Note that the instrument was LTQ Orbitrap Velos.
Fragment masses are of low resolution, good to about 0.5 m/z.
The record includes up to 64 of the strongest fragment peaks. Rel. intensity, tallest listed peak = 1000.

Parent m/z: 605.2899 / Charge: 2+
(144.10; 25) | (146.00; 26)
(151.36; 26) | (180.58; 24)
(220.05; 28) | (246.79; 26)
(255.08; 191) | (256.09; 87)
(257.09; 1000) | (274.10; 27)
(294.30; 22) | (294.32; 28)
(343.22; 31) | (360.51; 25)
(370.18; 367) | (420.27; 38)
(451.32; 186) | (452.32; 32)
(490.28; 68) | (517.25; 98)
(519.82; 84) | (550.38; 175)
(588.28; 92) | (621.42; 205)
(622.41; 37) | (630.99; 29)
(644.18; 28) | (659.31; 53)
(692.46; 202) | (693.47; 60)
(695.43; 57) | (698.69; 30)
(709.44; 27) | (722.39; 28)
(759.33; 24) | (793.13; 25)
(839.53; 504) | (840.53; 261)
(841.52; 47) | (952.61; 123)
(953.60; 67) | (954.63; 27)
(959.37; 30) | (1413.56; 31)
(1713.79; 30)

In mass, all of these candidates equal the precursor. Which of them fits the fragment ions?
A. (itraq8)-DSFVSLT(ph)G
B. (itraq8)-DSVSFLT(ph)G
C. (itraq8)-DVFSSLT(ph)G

B

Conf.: probable
Peak identities: y2 (257.09); y3 (370.18); b1 (420.27); b2-NH3 (490.28); y4 (517.25); b3-H2O (588.28); y7-H3PO4 (692.46); b6 (953.60); b6+i (954.63)